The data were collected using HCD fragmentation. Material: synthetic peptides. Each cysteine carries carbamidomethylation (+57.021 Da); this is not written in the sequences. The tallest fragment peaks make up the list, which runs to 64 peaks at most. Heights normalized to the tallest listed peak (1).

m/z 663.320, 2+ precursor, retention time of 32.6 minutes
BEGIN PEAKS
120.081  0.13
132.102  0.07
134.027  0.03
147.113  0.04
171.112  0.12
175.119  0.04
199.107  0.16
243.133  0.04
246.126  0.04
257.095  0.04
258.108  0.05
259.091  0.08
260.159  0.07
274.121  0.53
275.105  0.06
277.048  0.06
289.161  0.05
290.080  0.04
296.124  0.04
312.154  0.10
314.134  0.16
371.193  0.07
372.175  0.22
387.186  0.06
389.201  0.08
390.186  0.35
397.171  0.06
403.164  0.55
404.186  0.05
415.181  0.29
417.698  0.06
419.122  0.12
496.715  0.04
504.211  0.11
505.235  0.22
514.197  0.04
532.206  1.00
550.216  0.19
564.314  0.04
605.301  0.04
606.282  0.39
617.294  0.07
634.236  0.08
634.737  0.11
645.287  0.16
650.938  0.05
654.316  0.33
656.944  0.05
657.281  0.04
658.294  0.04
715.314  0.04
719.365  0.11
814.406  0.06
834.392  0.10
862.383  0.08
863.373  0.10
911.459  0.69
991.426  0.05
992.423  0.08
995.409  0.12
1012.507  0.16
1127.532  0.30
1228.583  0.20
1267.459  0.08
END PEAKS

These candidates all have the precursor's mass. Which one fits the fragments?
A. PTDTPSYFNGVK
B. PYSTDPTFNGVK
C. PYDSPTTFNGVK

A, that is, PTDTPSYFNGVK. Matched b and y ions by option: 10 for A, 3 for B and 3 for C.

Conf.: 0.99
Ion assignments: 147.113 [y1], 564.314 [y5], 814.406 [y7], 911.459 [y8], 1012.507 [y9], 1127.532 [y10], 1228.583 [y11], 199.107 [b2], 314.134 [b3], 415.181 [b4], 606.282 [y11-NH3^2], 296.124 [b3-H2O], 397.171 [b4-H2O], 171.112 [a2], 387.186 [a4], 654.316 [precursor-H2O^2], 120.081 [Imm-F]